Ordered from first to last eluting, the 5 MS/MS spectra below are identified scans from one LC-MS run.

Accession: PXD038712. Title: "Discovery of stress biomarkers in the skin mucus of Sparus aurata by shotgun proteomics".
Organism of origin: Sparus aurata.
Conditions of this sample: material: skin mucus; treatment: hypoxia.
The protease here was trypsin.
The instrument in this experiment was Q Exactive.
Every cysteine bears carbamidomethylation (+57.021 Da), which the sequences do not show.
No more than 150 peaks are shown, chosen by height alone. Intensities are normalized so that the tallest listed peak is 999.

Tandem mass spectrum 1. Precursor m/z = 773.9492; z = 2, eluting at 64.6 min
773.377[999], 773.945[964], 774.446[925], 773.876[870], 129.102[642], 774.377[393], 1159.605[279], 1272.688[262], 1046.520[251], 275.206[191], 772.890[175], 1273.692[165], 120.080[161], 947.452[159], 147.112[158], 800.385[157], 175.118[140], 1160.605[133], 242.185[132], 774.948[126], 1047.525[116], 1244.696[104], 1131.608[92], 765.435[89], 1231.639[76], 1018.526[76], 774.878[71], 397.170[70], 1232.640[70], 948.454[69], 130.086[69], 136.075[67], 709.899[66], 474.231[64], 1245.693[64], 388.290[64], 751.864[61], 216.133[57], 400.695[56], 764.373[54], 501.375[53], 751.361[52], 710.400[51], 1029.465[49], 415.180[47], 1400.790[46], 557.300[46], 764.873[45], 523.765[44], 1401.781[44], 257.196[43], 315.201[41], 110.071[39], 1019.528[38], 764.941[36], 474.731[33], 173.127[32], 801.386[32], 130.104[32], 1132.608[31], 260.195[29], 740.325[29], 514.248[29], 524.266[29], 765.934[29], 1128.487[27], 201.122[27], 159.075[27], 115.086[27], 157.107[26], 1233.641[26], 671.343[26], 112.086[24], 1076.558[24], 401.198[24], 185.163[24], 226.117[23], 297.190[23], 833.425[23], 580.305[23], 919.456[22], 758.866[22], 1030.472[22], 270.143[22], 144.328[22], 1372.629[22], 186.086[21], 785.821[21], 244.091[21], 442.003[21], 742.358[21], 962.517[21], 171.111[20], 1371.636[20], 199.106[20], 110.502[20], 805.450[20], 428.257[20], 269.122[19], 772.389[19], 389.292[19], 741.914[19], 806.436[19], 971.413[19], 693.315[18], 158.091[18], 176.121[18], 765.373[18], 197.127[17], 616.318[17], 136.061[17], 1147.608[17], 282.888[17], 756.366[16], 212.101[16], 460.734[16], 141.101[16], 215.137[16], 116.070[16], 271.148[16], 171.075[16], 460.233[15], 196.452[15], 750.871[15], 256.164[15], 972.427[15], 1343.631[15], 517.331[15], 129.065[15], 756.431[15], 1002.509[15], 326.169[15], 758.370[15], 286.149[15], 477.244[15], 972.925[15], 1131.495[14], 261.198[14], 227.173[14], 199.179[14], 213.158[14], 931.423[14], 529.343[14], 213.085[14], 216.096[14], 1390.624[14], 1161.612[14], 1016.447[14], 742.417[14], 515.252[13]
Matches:
1. RATVENEFVLLKK (99%)
Fragment matches: {"773.95": "precursor(2+)", "774.45": "precursor(2+) isotope", "129.10": "y1-H2O", "1159.61": "b10", "1272.69": "b11", "1046.52": "b9", "275.21": "y2", "1273.69": "b11 isotope", "120.08": "imm. F", "947.45": "b8", "147.11": "y1", "800.39": "b7", "1160.61": "b10 isotope", "242.19": "int LK", "774.95": "precursor(2+) 2nd isotope", "1047.53": "b9 isotope", "1244.70": "a11", "1131.61": "a10", "765.44": "precursor-NH3(2+)", "1018.53": "a9", "948.45": "b8 isotope", "130.09": "y1-NH3", "474.23": "b8(2+)", "1245.69": "a11 isotope", "388.29": "y3", "400.70": "b7(2+)", "501.38": "y4", "1400.79": "b12", "557.30": "b5", "523.77": "b9(2+)", "1401.78": "b12 isotope", "257.20": "y2-H2O", "1019.53": "a9 isotope", "764.94": "precursor-H2O(2+)", "474.73": "b8(2+) isotope", "173.13": "int TV-CO", "801.39": "b7 isotope", "130.10": "y1-H2O isotope", "1132.61": "a10 isotope", "524.27": "b9(2+) isotope", "765.93": "precursor-NH3(2+) isotope", "201.12": "int TV", "671.34": "b6", "112.09": "imm. R-NH3", "401.20": "int ATVE", "185.16": "int VL-CO", "580.31": "b10(2+)", "919.46": "a8", "244.09": "int EN", "428.26": "b4", "772.39": "a7", "389.29": "y3 isotope", "227.17": "int LL", "199.18": "int LL-CO", "213.16": "int VL", "216.10": "int EN-CO", "1161.61": "b10 2nd isotope"}

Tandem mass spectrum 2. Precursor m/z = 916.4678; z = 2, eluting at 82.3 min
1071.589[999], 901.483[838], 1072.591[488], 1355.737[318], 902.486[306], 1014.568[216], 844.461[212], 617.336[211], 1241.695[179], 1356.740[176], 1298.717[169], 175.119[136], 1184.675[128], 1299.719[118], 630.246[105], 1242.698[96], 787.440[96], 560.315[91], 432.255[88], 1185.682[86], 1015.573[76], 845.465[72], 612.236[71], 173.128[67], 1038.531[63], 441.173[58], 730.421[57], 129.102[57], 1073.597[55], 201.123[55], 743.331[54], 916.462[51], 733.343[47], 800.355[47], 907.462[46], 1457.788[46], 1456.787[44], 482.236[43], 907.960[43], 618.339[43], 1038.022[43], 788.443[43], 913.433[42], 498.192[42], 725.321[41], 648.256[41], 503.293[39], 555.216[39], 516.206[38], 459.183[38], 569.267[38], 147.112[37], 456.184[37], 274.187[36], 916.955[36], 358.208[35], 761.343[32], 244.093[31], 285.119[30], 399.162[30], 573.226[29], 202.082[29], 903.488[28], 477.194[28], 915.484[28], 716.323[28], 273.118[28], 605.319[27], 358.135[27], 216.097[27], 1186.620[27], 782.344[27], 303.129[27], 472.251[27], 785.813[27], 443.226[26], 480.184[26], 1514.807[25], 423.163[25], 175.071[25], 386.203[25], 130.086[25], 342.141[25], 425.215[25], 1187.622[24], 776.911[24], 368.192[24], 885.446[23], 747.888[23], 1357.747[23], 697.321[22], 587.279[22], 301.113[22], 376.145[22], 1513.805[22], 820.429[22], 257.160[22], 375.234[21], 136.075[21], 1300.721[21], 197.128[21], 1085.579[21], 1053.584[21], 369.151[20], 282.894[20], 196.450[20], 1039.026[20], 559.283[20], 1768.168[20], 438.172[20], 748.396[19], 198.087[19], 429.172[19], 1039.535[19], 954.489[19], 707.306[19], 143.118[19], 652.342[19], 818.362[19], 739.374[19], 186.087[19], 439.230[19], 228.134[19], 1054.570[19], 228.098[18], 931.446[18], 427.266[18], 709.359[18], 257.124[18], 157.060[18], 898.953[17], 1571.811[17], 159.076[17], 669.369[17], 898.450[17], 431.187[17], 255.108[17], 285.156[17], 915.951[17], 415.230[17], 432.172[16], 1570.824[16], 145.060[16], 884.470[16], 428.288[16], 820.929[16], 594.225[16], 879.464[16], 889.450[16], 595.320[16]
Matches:
1. SSSGGTGGGIGLGGGLGGAGTVR (99%)
Fragment matches: {"1071.59": "y13", "901.48": "y11", "1072.59": "y13 isotope", "1355.74": "y17", "902.49": "y11 isotope", "1014.57": "y12", "844.46": "y10", "617.34": "y7", "1241.70": "y15", "1356.74": "y17 isotope", "1298.72": "y16", "175.12": "y1", "1184.68": "y14", "1299.72": "y16 isotope", "630.25": "b9-H2O", "1242.70": "y15 isotope", "787.44": "y9", "560.32": "y6", "432.26": "y4", "1185.68": "y14 isotope", "1015.57": "y12 isotope", "845.47": "y10 isotope", "173.13": "int TV-CO", "730.42": "y8", "1073.60": "y13 2nd isotope", "201.12": "int TV", "743.33": "b10-H2O", "916.46": "precursor(2+)", "733.34": "a10", "800.36": "b11-H2O", "907.46": "precursor-H2O(2+)", "1457.79": "y18 isotope", "1456.79": "y18", "907.96": "precursor-H2O(2+) isotope", "618.34": "y7 isotope", "788.44": "y9 isotope", "913.43": "b12-H2O", "648.26": "b9", "503.29": "y5", "516.21": "b7-H2O", "459.18": "b6-H2O", "274.19": "y2", "916.96": "precursor(2+) isotope", "358.21": "y3-NH3", "761.34": "b10", "244.09": "b3-H2O", "573.23": "b8-H2O", "202.08": "int SGG", "903.49": "y11 2nd isotope", "477.19": "b6", "273.12": "int GGTG", "358.14": "b5-H2O", "216.10": "int GGT", "303.13": "int SGGT", "1514.81": "y19 isotope", "175.07": "b2", "776.91": "y20-H2O(2+)", "1357.75": "y17 2nd isotope", "301.11": "b4-H2O", "376.15": "b5", "1513.81": "y19", "820.43": "y21-H2O(2+)", "257.16": "y2-NH3", "375.23": "y3", "1300.72": "y16 2nd isotope", "1053.58": "y13-H2O", "198.09": "int GGT-H2O", "818.36": "b11", "186.09": "int GGA", "228.13": "int GGI", "1054.57": "y13-NH3", "931.45": "b12", "157.06": "b2-H2O", "159.08": "int GT", "669.37": "y17-H2O(2+)", "285.16": "int GGGI", "415.23": "y4-NH3", "1570.82": "y20", "145.06": "int SG", "820.93": "y21-H2O(2+) isotope"}

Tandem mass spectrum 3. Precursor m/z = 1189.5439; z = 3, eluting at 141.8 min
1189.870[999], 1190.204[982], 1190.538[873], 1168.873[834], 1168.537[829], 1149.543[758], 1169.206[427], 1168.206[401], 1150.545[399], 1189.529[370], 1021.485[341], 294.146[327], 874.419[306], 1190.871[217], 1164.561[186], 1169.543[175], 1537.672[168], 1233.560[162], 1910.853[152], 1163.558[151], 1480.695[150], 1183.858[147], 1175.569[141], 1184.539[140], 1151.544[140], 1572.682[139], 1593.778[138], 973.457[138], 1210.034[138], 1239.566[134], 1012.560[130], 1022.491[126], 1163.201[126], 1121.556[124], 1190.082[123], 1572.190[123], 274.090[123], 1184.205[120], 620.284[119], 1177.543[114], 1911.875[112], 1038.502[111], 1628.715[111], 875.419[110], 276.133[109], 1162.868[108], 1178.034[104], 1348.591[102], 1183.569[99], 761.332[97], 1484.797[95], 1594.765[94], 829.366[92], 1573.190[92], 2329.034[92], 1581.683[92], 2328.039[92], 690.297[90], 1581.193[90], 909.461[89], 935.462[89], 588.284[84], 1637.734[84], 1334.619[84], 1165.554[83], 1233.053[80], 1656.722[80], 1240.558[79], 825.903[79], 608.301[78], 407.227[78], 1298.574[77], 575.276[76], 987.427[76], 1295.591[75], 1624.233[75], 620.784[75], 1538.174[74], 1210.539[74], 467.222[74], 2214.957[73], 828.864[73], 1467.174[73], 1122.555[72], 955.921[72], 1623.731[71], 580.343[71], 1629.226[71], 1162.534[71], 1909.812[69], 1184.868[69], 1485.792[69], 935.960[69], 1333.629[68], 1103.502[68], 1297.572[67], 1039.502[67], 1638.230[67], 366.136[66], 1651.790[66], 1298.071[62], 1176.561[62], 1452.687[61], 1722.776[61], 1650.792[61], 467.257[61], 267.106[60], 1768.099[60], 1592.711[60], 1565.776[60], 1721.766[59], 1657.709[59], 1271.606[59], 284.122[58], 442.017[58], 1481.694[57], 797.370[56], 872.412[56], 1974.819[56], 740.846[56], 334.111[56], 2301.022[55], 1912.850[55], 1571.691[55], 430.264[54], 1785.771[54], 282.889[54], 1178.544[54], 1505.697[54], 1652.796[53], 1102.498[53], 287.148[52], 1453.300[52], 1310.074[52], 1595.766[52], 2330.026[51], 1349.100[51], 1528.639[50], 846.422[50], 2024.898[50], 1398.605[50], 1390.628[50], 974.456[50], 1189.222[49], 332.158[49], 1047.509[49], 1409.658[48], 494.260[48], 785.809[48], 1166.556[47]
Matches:
1. FRCPEALFQPSFLGMESCGIHETTYNSIM(ox)K (99%)
Fragment matches: {"1189.87": "precursor(3+) isotope", "1190.20": "precursor(3+) 2nd isotope", "1190.54": "precursor(3+) 3rd isotope", "1168.87": "precursor-CH4SO(3+) 2nd isotope", "1168.54": "precursor-CH4SO(3+) isotope", "1149.54": "b9", "1169.21": "precursor-CH4SO(3+) 3rd isotope", "1168.21": "precursor-CH4SO(3+)", "1150.55": "b9 isotope", "1189.53": "precursor(3+)", "1021.49": "b8", "294.15": "y2", "874.42": "b7", "1233.56": "b21(2+) isotope", "1480.70": "b12", "1183.86": "precursor-NH3(3+)", "1151.54": "b9 2nd isotope", "1572.68": "b27-NH3(2+) isotope", "1593.78": "b13", "973.46": "y8", "1239.57": "y10", "1022.49": "b8 isotope", "1572.19": "b27-NH3(2+)", "620.28": "y10(2+)", "1038.50": "y9-CH4SO", "1628.72": "b28-NH3(2+)", "875.42": "b7 isotope", "276.13": "y2-H2O", "761.33": "b6", "829.37": "y14(2+) isotope", "1573.19": "b27-NH3(2+) 2nd isotope", "2329.03": "b20 isotope", "2328.04": "b20", "690.30": "b5", "909.46": "y8-CH4SO", "588.28": "y10-CH4SO(2+)", "1334.62": "y11-H2O", "1233.05": "b21(2+)", "1656.72": "y14", "825.90": "b14(2+)", "608.30": "y5", "407.23": "y3", "1298.57": "b22(2+) 2nd isotope", "575.28": "b9(2+)", "987.43": "y17(2+)", "620.78": "y10(2+) isotope", "2214.96": "b19", "828.86": "y14(2+)", "1629.23": "b28-NH3(2+) isotope", "1333.63": "b11", "1103.50": "y9 isotope", "1297.57": "b22(2+)", "1039.50": "y9-CH4SO isotope", "1651.79": "b14 isotope", "1298.07": "b22(2+) isotope", "1722.78": "y15-CH4SO isotope", "1650.79": "b14", "267.11": "int HE", "1565.78": "a13", "1721.77": "y15-CH4SO", "1481.69": "b12 isotope", "872.41": "y7", "740.85": "b12(2+)", "1571.69": "b27-H2O(2+)", "430.26": "y4-CH4SO", "1785.77": "y15", "1505.70": "y13-CH4SO", "1652.80": "b14 2nd isotope", "1102.50": "y9", "287.15": "b2-NH3", "2330.03": "b20 2nd isotope", "846.42": "a7", "974.46": "y8 isotope", "332.16": "int PSF", "1409.66": "y12", "494.26": "y4"}

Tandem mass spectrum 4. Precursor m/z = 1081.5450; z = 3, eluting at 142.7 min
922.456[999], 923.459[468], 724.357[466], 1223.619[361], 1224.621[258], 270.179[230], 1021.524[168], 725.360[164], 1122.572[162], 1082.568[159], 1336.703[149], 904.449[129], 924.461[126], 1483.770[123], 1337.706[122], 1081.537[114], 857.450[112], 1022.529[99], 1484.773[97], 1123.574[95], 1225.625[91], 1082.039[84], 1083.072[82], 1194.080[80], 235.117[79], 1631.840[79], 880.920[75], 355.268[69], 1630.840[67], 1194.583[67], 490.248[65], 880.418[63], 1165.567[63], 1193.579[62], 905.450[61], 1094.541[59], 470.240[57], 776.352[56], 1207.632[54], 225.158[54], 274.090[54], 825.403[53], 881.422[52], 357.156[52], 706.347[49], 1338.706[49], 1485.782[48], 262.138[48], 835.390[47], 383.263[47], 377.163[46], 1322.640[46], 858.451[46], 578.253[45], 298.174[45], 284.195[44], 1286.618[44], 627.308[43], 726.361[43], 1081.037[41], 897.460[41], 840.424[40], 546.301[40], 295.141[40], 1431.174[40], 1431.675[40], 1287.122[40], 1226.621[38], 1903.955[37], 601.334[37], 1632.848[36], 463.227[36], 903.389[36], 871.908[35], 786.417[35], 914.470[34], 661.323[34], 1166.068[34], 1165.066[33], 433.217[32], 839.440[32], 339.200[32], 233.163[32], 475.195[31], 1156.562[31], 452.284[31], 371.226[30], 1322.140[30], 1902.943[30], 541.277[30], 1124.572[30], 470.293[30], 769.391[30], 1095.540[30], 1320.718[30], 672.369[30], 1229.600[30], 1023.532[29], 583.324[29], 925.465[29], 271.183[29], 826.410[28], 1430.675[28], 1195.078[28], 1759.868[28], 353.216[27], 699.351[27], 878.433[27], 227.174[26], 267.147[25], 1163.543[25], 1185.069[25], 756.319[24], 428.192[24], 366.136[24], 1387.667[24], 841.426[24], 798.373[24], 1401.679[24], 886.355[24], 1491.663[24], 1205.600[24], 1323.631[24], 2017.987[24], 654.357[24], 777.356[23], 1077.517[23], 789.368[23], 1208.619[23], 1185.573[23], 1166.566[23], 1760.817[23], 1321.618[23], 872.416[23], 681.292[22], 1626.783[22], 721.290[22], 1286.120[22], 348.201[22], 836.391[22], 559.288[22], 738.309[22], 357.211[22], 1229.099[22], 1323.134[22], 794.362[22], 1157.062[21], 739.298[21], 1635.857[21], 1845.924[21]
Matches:
1. VGLLSMANAGPNTNGSQFFITTVPTPHLDDK (99%)
Fragment matches: {"922.46": "y8", "923.46": "y8 isotope", "724.36": "y6", "1223.62": "y11", "1224.62": "y11 isotope", "270.18": "b3", "1021.52": "y9", "725.36": "y6 isotope", "1122.57": "y10", "1336.70": "y12", "904.45": "y8-H2O", "924.46": "y8 2nd isotope", "1483.77": "y13", "1337.71": "y12 isotope", "1081.54": "precursor(3+)", "857.45": "b9", "1022.53": "y9 isotope", "1484.77": "y13 isotope", "1123.57": "y10 isotope", "1225.63": "y11 2nd isotope", "1194.08": "y22(2+) isotope", "235.12": "int PH", "1631.84": "y14 isotope", "355.27": "a4", "1630.84": "y14", "1194.58": "y22(2+) 2nd isotope", "490.25": "y4", "1165.57": "y21(2+) isotope", "1193.58": "y22(2+)", "905.45": "y8-H2O isotope", "825.40": "y7", "706.35": "y6-H2O", "1338.71": "y12 2nd isotope", "1485.78": "y13 2nd isotope", "262.14": "y2", "383.26": "b4", "377.16": "y3", "858.45": "b9 isotope", "578.25": "int PHLDD", "298.17": "int TVP", "284.20": "int GLL", "1286.62": "y24(2+) isotope", "627.31": "y5", "726.36": "y6 2nd isotope", "840.42": "b9-NH3", "546.30": "int PTPHL", "295.14": "int FF", "1431.17": "y27(2+) isotope", "1431.68": "y27(2+) 2nd isotope", "1287.12": "y24(2+) 2nd isotope", "1226.62": "y11 3rd isotope", "1903.96": "y17 isotope", "601.33": "b6", "1632.85": "y14 2nd isotope", "463.23": "int PHLD", "786.42": "b8", "914.47": "b10", "661.32": "int PTPHLD", "1166.07": "y21(2+) 2nd isotope", "1165.07": "y21(2+)", "433.22": "int PTPH", "839.44": "b9-H2O", "1156.56": "y21-NH3(2+)", "452.28": "b5-H2O", "371.23": "int GLLS", "1902.94": "y17", "1124.57": "y10 2nd isotope", "470.29": "b5", "769.39": "b8-NH3", "672.37": "b7", "1229.60": "y23(2+) isotope", "1023.53": "y9 2nd isotope", "583.32": "b6-H2O", "925.47": "y8 3rd isotope", "271.18": "b3 isotope", "826.41": "y7 isotope", "1430.68": "y27(2+)", "1195.08": "y22(2+) 3rd isotope", "227.17": "int LL", "267.15": "int FF-CO", "1185.07": "y22-NH3(2+)", "841.43": "b9-NH3 isotope", "1205.60": "y11-H2O", "654.36": "b7-H2O", "1185.57": "y22-NH3(2+) isotope", "1166.57": "y21(2+) 3rd isotope", "1286.12": "y24(2+)", "348.20": "int PHL", "1229.10": "y23(2+)", "1157.06": "y21-NH3(2+) isotope", "1845.92": "y16"}

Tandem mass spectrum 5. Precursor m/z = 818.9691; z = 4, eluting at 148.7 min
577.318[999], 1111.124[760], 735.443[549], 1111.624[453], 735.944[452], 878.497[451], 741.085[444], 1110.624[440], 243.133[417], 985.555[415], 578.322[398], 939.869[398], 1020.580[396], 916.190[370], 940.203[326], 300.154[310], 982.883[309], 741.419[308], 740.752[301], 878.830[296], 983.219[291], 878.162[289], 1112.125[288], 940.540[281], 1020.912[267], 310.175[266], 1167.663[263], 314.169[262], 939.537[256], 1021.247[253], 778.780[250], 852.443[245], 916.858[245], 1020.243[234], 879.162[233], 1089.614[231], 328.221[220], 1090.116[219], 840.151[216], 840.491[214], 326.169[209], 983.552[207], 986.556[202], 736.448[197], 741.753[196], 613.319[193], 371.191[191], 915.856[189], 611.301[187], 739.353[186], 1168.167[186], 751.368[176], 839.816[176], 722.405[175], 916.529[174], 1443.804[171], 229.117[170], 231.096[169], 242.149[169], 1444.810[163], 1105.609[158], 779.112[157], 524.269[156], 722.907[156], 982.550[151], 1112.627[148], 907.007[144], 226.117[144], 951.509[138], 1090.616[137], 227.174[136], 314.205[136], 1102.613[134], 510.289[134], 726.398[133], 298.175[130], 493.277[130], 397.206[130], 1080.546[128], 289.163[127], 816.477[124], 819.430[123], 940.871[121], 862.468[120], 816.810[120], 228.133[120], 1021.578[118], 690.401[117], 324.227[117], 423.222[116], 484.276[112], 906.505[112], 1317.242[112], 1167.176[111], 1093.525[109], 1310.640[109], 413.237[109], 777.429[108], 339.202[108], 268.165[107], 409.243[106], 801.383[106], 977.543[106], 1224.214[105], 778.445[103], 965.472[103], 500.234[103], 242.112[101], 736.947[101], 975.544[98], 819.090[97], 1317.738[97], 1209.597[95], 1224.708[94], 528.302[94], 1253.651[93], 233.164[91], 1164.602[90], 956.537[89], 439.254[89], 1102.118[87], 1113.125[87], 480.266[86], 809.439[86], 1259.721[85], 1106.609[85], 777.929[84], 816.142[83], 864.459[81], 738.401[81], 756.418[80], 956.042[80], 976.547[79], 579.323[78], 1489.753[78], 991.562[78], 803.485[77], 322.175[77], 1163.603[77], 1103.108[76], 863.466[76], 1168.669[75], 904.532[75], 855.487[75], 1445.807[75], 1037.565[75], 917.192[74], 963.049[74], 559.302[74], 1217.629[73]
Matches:
1. TLLEALDAILPPSRPTDKPLRLPLQDVYK (99%)
Fragment matches: {"1111.12": "y19(2+) isotope", "735.44": "y12(2+)", "1111.62": "y19(2+) 2nd isotope", "735.94": "y12(2+) isotope", "878.50": "y23(3+) isotope", "741.09": "y19(3+) isotope", "1110.62": "y19(2+)", "939.87": "y25(3+) isotope", "1020.58": "y27(3+) isotope", "916.19": "y24(3+) isotope", "940.20": "y25(3+) 2nd isotope", "300.15": "int ALD", "982.88": "y26(3+) isotope", "741.42": "y19(3+) 2nd isotope", "740.75": "y19(3+)", "878.83": "y23(3+) 2nd isotope", "983.22": "y26(3+) 2nd isotope", "878.16": "y23(3+)", "1112.13": "y19(2+) 3rd isotope", "940.54": "y25(3+) 3rd isotope", "1020.91": "y27(3+) 2nd isotope", "310.18": "y2", "314.17": "int LEA", "939.54": "y25(3+)", "1021.25": "y27(3+) 3rd isotope", "778.78": "y20(3+) isotope", "916.86": "y24(3+) 3rd isotope", "1020.24": "y27(3+)", "879.16": "y23(3+) 3rd isotope", "328.22": "b3", "840.15": "y22(3+) isotope", "840.49": "y22(3+) 2nd isotope", "983.55": "y26(3+) 3rd isotope", "736.45": "y12(2+) 2nd isotope", "741.75": "y19(3+) 3rd isotope", "371.19": "int ALDA", "915.86": "y24(3+)", "839.82": "y22(3+)", "916.53": "y24(3+) 2nd isotope", "779.11": "y20(3+) 2nd isotope", "524.27": "y4", "982.55": "y26(3+)", "1102.61": "y19-NH3(2+) isotope", "510.29": "b5-H2O", "816.48": "y21(3+) isotope", "862.47": "y7", "816.81": "y21(3+) 2nd isotope", "324.23": "int ILP", "423.22": "y7-NH3(2+)", "1167.18": "y20(2+)", "413.24": "int LDAI", "339.20": "int PLQ", "409.24": "y3", "778.45": "y20(3+)", "736.95": "y12(2+) 3rd isotope", "975.54": "y8", "528.30": "b5", "439.25": "b4-H2O", "1102.12": "y19-NH3(2+)", "809.44": "b8-H2O", "816.14": "y21(3+)", "738.40": "b7-H2O", "756.42": "b7", "976.55": "y8 isotope", "1103.11": "y19-NH3(2+) 2nd isotope", "863.47": "y7 isotope"}